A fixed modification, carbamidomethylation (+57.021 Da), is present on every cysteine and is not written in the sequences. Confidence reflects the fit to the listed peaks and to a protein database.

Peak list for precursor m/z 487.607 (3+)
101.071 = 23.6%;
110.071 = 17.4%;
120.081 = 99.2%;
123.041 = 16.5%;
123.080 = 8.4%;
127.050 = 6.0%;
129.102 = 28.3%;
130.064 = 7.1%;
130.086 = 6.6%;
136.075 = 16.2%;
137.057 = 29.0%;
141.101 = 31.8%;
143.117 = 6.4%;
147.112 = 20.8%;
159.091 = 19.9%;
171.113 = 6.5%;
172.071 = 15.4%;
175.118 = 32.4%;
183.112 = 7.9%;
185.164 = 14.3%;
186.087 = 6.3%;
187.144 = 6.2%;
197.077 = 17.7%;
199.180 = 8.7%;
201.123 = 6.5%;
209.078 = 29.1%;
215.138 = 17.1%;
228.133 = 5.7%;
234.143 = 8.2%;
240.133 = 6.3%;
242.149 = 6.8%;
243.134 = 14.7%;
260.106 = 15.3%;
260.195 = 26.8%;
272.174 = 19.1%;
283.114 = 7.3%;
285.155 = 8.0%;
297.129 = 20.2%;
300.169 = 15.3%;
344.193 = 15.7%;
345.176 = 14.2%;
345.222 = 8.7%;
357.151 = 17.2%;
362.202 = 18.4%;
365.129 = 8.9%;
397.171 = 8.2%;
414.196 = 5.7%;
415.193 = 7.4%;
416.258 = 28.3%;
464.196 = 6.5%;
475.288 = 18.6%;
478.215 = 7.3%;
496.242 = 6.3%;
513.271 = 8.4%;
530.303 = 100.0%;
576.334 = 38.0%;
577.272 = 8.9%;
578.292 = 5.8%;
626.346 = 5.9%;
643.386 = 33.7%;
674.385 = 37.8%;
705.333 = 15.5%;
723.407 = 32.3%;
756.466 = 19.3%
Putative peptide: VCFGIQLLNAVAR
Chance of being right: 99%
Not ruled out: nothing close
Mods: only the fixed ones | Calculated mass: 1459.7970 Da | Bonds covered: 9 of 12
Annotation:
101.071 = 23.6% [Q immonium];
110.071 = 17.4% [?];
120.081 = 99.2% [F immonium];
123.041 = 16.5% [?];
123.080 = 8.4% [?];
127.050 = 6.0% [?];
129.102 = 28.3% [?];
130.064 = 7.1% [?];
130.086 = 6.6% [?];
136.075 = 16.2% [?];
137.057 = 29.0% [?];
141.101 = 31.8% [?];
143.117 = 6.4% [?];
147.112 = 20.8% [?];
159.091 = 19.9% [?];
171.113 = 6.5% [?];
172.071 = 15.4% [?];
175.118 = 32.4% [y1];
183.112 = 7.9% [?];
185.164 = 14.3% [?];
186.087 = 6.3% [?];
187.144 = 6.2% [?];
197.077 = 17.7% [?];
199.180 = 8.7% [?];
201.123 = 6.5% [?];
209.078 = 29.1% [?];
215.138 = 17.1% [?];
228.133 = 5.7% [?];
234.143 = 8.2% [?];
240.133 = 6.3% [?];
242.149 = 6.8% [int. AVA];
243.134 = 14.7% [?];
260.106 = 15.3% [b2];
260.195 = 26.8% [?];
272.174 = 19.1% [?];
283.114 = 7.3% [?];
285.155 = 8.0% [?];
297.129 = 20.2% [?];
300.169 = 15.3% [?];
344.193 = 15.7% [?];
345.176 = 14.2% [?];
345.222 = 8.7% [y3];
357.151 = 17.2% [?];
362.202 = 18.4% [?];
365.129 = 8.9% [?];
397.171 = 8.2% [?];
414.196 = 5.7% [?];
415.193 = 7.4% [?];
416.258 = 28.3% [y4];
464.196 = 6.5% [b4];
475.288 = 18.6% [?];
478.215 = 7.3% [?];
496.242 = 6.3% [?];
513.271 = 8.4% [y5-NH3];
530.303 = 100.0% [y5];
576.334 = 38.0% [?];
577.272 = 8.9% [b5];
578.292 = 5.8% [?];
626.346 = 5.9% [?];
643.386 = 33.7% [y6];
674.385 = 37.8% [?];
705.333 = 15.5% [b6];
723.407 = 32.3% [?];
756.466 = 19.3% [y7]
Likely interfering peptide: GNLEVLLFTIQSK, 3+, precursor 487.95. Ions: 147.112 = y1, 172.071 = b2, 234.143 = y2, 285.155 = b3, 362.202 = y3, 414.196 = b4, 475.288 = y4, 576.334 = y5, 626.346 = b6

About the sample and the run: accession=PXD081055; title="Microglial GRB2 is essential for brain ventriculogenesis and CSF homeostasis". Species sampled: Mus musculus. Proteins were digested with trypsin. How were the spectra acquired? On Q Exactive Plus, using HCD.